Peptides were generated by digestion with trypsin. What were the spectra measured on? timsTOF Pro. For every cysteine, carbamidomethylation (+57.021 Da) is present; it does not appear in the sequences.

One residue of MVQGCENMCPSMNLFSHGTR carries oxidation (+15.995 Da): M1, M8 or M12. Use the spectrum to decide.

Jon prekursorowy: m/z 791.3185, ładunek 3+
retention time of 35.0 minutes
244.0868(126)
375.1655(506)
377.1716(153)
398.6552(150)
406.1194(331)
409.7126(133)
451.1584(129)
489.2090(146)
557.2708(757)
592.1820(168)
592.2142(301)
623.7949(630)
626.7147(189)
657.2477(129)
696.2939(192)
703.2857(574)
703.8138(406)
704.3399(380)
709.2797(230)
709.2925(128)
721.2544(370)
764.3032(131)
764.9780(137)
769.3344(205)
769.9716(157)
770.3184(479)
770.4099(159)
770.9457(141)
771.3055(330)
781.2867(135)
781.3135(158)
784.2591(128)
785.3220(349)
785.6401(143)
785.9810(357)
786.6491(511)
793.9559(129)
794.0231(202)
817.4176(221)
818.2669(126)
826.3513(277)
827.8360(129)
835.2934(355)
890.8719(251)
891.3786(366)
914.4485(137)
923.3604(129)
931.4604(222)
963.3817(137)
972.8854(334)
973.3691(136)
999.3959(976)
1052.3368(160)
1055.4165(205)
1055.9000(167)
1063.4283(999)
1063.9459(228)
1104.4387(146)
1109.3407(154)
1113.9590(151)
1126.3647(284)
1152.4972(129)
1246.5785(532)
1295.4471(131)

Assigned site M1: M[Oxidation]VQGCENMCPSMNLFSHGTR. When tested against b3 at 375.1655, y17++ at 999.3959 and y18++ at 1063.4283, the placement at M1 holds and the placement at M8 does not. Looking at y11++ at 623.7949, y17++ at 999.3959 and y18++ at 1063.4283, the match is with M1, not with M12.

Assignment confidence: secure
Peak assignments: 375.17 b3, 406.12 internal NMC, 557.27 y5, 592.21 b5, 623.79 y11++, 703.81 y12++, 704.34 y6, 721.25 b6, 769.33 y13++, 785.32 parent-H2O+++, 785.64 parent-NH3+++, 785.98 parent-NH3+++ iso1, 817.42 y7, 818.27 b7-NH3, 826.35 y14++, 835.29 b7, 890.87 y15++, 891.38 y15++ iso1, 931.46 y8, 999.40 y17++, 1063.43 y18++, 1104.44 y19-NH3++, 1109.34 b9-NH3, 1126.36 b9, 1246.58 y11